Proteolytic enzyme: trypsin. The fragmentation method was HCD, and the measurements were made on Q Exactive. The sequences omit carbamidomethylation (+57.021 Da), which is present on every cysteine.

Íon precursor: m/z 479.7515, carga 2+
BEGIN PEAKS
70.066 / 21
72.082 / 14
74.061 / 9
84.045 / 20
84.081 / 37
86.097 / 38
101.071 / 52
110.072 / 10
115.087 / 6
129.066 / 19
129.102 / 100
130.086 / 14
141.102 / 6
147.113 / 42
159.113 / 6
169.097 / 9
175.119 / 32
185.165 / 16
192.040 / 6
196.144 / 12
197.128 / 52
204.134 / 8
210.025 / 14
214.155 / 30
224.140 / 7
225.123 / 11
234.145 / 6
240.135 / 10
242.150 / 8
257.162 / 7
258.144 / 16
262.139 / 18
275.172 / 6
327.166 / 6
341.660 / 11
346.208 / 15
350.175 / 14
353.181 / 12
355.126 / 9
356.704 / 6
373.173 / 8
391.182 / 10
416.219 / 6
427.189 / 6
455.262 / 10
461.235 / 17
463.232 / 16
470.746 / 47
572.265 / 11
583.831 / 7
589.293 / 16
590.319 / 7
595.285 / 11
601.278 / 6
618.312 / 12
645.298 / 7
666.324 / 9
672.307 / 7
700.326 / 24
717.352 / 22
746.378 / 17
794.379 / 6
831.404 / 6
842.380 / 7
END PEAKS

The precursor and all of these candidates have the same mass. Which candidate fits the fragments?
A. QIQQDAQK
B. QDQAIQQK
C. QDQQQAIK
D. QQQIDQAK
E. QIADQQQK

A, that is, QIQQDAQK.

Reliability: firm, 99%
Labelled peaks: y1 at 147.113, y2 at 275.172, y3 at 346.208, y4 at 461.235, y5 at 589.293, y6 at 717.352, b2 at 242.150, y1-H2O at 129.102, y1-NH3 at 130.086, y2-H2O at 257.162, y2-NH3 at 258.144, y5-NH3 at 572.265, y6-NH3 at 700.326, y6-H2O++ at 350.175, b2-H2O at 224.140, b2-NH3 at 225.123, b3-NH3 at 353.181, b5-H2O at 595.285, b6-H2O at 666.324, b7-H2O at 794.379, a1 at 101.071, a2 at 214.155, p-H2O++ at 470.746, immonium Q-NH3 at 84.045, immonium K-NH3 at 84.081, immonium L/I at 86.097